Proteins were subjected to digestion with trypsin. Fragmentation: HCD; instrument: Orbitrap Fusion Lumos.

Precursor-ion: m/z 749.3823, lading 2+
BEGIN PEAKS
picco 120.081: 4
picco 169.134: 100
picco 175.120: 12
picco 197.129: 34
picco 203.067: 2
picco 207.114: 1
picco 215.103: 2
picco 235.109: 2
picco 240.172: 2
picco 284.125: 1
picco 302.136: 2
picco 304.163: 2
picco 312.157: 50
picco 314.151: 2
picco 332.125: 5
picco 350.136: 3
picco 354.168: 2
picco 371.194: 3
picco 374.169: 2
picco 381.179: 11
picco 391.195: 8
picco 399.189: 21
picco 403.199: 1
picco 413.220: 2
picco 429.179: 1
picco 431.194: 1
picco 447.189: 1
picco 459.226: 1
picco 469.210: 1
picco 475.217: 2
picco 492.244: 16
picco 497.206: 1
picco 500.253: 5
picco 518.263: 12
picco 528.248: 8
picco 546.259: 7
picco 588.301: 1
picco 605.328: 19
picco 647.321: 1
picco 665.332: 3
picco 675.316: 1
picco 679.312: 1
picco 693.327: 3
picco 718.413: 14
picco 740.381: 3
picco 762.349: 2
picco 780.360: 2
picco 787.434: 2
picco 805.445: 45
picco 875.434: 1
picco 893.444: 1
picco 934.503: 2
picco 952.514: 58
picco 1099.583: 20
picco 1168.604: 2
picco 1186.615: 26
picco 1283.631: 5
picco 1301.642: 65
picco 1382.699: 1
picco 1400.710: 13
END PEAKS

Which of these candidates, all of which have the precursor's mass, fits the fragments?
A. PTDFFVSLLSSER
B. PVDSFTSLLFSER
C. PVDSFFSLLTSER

C.

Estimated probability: 99%
Annotation:
120.081	immonium F
169.134	a2
175.120	y1
197.129	b2
203.067	DS internal
207.114	SF-CO internal
215.103	VD internal
235.109	SF internal
284.125	VDS-H2O internal
302.136	VDS internal
304.163	y2
312.157	b3
332.125	DSF-H2O internal
350.136	DSF internal
371.194	a4
374.169	y3-NH3
381.179	b4-H2O
391.195	y3
399.189	b4
469.210	SFFS internal
475.217	y4-NH3
492.244	y4
497.206	DSFF internal
518.263	a5
528.248	b5-H2O
546.259	b5
588.301	y5-NH3
605.328	y5
665.332	a6
675.316	b6-H2O
693.327	b6
718.413	y6
740.381	prec-H2O++
762.349	b7-H2O
780.360	b7
787.434	y7-H2O
805.445	y7
875.434	b8-H2O
893.444	b8
934.503	y8-H2O
952.514	y8
1099.583	y9
1168.604	y10-H2O
1186.615	y10
1283.631	y11-H2O
1301.642	y11
1382.699	y12-H2O
1400.710	y12